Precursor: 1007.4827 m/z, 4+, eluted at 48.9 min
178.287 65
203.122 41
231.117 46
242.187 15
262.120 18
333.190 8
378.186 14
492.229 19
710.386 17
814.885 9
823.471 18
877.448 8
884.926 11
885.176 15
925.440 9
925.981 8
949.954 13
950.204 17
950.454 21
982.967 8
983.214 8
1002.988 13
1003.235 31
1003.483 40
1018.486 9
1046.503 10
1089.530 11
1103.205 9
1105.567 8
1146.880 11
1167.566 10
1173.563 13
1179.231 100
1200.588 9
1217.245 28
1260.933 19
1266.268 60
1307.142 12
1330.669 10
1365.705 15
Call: VMFNP[Oxidation]GDTITSHDGWQM[Oxidation]QVEEVKEENGLLTYIGTR
Confidence in the match: 0.35
Alternatives: VMFNPGDTITSHDGW[Oxidation]QM[Oxidation]QVEEVKEENGLLTYIGTR, probability 0.20
The site of the modification is ambiguous.
Precursor neutral mass: 4025.902 Da
Marked peaks, assuming the first:
178.287 65 ?
203.122 41 a2
231.117 46 b2
242.187 15 ?
262.120 18 int FN
333.190 8 y3
378.186 14 b3
492.229 19 b4
710.386 17 y6
814.885 9 ?
823.471 18 y7
877.448 8 ?
884.926 11 ?
885.176 15 ?
925.440 9 ?
925.981 8 y16²⁺
949.954 13 y33⁴⁺
950.204 17 y33⁴⁺ iso1
950.454 21 y33⁴⁺ iso2
982.967 8 ?
983.214 8 ?
1002.988 13 ?
1003.235 31 ?
1003.483 40 ?
1018.486 9 ?
1046.503 10 ?
1089.530 11 ?
1103.205 9 ?
1105.567 8 ?
1146.880 11 ?
1167.566 10 ?
1173.563 13 ?
1179.231 100 y31³⁺
1200.588 9 ?
1217.245 28 y32³⁺
1260.933 19 ?
1266.268 60 y33³⁺
1307.142 12 ?
1330.669 10 ?
1365.705 15 y12

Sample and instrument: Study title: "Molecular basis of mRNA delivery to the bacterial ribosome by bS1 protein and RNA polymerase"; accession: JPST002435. Species: Escherichia coli. Sample details: fraction: peptide SEC fraction 5. The digest was prepared with trypsin. Instrument and fragmentation method: Orbitrap Fusion Lumos, HCD.